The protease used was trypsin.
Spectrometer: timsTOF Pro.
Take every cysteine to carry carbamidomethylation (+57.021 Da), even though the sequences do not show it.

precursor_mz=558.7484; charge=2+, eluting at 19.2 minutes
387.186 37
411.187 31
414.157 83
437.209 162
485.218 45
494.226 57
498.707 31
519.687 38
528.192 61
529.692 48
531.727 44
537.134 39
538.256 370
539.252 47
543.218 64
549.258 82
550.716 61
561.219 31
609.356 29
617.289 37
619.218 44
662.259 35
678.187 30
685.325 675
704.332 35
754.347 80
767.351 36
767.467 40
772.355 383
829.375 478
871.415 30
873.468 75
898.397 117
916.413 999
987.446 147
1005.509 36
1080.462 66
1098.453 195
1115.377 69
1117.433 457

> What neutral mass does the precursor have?
1115.482 Da. Working: subtract the proton mass 1.00728 from the m/z, then multiply by 2.

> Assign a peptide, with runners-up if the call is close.
EASGSFTFDR
Confidence in the match: near certain

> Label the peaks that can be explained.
{"y8": 916.413, "y5": 685.325, "y7": 829.375, "y6": 772.355, "y4": 538.256, "y3": 437.209, "y9": 987.446, "y8-18": 898.397, "b5-18": 414.157, "y6-18": 754.347, "y9^2": 494.226, "y9-18^2": 485.218, "b6-18": 561.219}

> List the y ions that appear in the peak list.
y3, y4, y5, y6, y7, y8 and y9.